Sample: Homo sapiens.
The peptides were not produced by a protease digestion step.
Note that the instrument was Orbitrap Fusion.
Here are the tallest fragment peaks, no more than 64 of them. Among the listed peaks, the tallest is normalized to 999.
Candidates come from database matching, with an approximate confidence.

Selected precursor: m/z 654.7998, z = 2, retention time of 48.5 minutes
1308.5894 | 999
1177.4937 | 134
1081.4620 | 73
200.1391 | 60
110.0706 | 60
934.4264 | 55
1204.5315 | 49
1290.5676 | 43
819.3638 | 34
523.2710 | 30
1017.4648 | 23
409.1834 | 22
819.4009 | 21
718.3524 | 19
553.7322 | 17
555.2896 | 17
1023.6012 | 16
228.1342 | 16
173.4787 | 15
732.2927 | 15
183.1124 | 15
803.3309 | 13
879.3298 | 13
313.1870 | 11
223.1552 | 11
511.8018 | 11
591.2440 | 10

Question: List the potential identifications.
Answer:
1. NLM[Oxidation]DTYSHQAL (prob. 99%)

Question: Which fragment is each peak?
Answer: 110.07 -> immonium H, 200.14 -> a2, 228.13 -> b2, 313.19 -> y3-H2O, 553.73 -> b9²⁺, 555.29 -> y5, 591.24 -> b5, 718.35 -> y6, 819.40 -> y7, 934.43 -> y8, 1017.46 -> y9-CH4SO, 1081.46 -> y9, 1177.49 -> b10, 1308.59 -> parent